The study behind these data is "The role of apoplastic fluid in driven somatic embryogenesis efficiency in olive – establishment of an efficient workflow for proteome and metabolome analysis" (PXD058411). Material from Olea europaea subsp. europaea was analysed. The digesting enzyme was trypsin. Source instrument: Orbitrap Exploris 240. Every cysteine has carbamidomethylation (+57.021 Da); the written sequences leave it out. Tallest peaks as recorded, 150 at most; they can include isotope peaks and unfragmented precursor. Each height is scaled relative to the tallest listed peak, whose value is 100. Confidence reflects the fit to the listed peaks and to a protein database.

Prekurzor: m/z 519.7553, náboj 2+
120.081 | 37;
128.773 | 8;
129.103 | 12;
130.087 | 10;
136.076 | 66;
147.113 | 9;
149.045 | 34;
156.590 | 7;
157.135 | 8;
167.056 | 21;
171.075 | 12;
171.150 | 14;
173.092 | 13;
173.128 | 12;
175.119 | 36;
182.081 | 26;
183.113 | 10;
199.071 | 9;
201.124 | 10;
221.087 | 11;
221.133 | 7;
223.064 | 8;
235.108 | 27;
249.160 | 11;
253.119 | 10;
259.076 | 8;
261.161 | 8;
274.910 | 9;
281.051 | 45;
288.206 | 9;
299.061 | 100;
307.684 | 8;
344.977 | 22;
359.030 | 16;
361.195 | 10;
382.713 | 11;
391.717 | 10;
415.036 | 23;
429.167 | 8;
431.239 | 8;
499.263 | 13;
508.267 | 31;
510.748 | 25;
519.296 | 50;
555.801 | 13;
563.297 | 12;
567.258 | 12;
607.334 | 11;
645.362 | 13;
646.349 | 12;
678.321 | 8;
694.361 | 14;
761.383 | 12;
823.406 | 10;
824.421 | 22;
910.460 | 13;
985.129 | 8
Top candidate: QSESVFWR 99%
PTMs: none
Error: +2.9 ppm
Source protein: Basic 7S globulin-like (OLEA9_A000462, A0A8S0VLB5)
Position in protein: 356-363
Species: Olea europaea
Cleavage: one end was not made by the enzyme
Stretches of unproven order: none
Ion assignments:
120.081 Imm-F
175.119 y1
199.071 b2-NH3
361.195 y2
508.267 y3
510.748 prec-H2O(2+)
607.334 y4
678.321 b6
694.361 y5
823.406 y6
910.460 y7